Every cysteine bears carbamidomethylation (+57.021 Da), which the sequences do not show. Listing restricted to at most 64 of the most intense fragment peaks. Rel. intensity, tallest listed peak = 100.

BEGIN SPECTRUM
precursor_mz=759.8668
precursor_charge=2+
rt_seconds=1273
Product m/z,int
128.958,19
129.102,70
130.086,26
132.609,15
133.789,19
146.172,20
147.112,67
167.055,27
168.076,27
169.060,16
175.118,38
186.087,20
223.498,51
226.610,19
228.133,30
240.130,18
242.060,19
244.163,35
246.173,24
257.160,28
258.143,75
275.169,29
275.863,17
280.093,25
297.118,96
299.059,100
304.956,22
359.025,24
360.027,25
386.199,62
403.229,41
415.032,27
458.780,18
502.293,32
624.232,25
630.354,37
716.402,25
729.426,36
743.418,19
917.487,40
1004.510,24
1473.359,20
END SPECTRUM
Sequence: QGQSNSGMVQVQQK [0.99]
Precursor mass error: -4.3 ppm | Intensity explained: 54% | Species: Mus musculus | Order not fixed by the main ion series: Q1-G2, Q3-N5, G7-M8
Annotated peaks: 129.10 (y1-H2O), 130.09 (y1-NH3), 147.11 (y1), 168.08 (b2-H2O), 169.06 (b2-NH3), 186.09 (b2), 228.13 (VQ internal), 257.16 (y2-H2O), 258.14 (y2-NH3), 275.17 (y2), 297.12 (b3-NH3), 386.20 (y3-NH3), 403.23 (y3), 502.29 (y4), 630.35 (y5), 729.43 (y6), 917.49 (y8), 1004.51 (y9)

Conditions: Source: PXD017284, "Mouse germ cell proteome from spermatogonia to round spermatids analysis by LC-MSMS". The sample was prepared from Mus musculus. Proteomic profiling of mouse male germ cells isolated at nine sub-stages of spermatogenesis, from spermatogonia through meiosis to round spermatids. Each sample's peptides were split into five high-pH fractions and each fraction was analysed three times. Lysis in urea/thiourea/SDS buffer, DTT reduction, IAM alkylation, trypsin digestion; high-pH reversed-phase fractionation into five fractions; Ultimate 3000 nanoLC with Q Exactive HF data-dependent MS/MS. Sample details: material: male germ cells; fraction: fraction 2. Proteins were digested with trypsin. Precursors were fragmented using HCD; instrument: Q Exactive HF.